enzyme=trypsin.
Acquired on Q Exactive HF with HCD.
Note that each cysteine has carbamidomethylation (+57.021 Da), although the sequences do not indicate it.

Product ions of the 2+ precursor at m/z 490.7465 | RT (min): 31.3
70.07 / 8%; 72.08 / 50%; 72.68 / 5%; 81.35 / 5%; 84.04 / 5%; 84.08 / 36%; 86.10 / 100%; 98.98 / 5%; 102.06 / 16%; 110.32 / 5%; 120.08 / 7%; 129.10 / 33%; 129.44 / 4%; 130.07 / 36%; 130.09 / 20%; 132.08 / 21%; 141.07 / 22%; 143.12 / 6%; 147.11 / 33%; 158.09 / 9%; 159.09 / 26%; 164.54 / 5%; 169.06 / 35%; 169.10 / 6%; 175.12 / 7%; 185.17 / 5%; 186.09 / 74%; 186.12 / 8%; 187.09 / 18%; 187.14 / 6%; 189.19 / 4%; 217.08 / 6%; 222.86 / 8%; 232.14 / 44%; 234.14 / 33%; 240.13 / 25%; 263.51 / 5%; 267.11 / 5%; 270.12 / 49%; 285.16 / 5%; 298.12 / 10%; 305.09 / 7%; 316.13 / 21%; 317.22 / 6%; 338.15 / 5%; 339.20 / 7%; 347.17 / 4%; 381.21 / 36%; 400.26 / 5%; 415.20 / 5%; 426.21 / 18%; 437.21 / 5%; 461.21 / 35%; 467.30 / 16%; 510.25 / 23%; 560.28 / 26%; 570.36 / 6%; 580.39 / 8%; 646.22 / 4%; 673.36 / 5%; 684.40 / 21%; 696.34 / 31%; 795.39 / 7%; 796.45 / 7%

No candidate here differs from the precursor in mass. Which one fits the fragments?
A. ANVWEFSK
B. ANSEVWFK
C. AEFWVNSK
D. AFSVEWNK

ANVWEFSK, listed as A. Matches among the b and y ions: 8 for A, 3 for B, 2 for C and 1 for D.

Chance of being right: 99%
Peak identities:
186.09 b2
72.08 immonium V
381.21 y3
84.08 immonium K-17
169.06 b2-17
234.14 y2
129.10 y1-18
147.11 y1
696.34 y5
159.09 immonium W
510.25 y4
130.09 y1-17
102.06 immonium E
158.09 a2
120.08 immonium F
795.39 y6
84.04 immonium E-18
285.16 b3
415.20 VWE internal